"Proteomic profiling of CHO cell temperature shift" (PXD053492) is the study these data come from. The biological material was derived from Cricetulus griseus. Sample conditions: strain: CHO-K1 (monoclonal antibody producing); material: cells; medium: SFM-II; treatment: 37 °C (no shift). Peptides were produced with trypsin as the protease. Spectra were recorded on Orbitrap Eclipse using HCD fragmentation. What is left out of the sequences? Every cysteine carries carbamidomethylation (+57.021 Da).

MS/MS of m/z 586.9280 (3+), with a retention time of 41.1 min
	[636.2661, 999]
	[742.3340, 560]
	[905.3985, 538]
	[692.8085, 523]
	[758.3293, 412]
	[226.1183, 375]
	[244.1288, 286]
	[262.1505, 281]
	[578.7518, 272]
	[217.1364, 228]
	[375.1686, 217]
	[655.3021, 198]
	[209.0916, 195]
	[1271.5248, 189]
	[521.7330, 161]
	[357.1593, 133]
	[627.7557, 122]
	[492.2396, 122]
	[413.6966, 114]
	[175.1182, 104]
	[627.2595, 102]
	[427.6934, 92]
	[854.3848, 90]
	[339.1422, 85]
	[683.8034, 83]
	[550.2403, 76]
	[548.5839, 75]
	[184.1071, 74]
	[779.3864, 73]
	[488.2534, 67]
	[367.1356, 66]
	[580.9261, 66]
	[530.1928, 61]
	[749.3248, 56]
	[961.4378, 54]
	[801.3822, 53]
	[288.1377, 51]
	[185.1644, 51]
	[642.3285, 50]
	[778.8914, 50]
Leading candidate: DKMIN[Deamidated]GGHYSYTESR - 0.99
Modifications: deamidation on N5
Chemical formula: C74H111N21O27S
Explained intensity: 84%
Bond coverage: 13 of 14
Protein: protein deglycase (Park7, G3IEU2)
Species: Cricetulus griseus
Measured neutral mass: 1757.762 Da
Peak annotations: y1 = 175.1182, b2-H2O = 226.1183, b2 = 244.1288, y2 = 262.1505, b3-H2O = 357.1593, int N[Deamidated]GGH = 367.1356, b3 = 375.1686, b8^2 = 427.6934, b4 = 488.2534, y4 = 492.2396, y8^2 = 521.7330, y14^3 = 548.5839, y9^2 = 550.2403, y10^2 = 578.7518, parent-H2O^3 = 580.9261, y11-H2O^2 = 627.2595, y11-NH3^2 = 627.7557, y11^2 = 636.2661, y5 = 655.3021, y12-H2O^2 = 683.8034, y12^2 = 692.8085, y6 = 742.3340, y13^2 = 758.3293, b8 = 854.3848, y7 = 905.3985, y11 = 1271.5248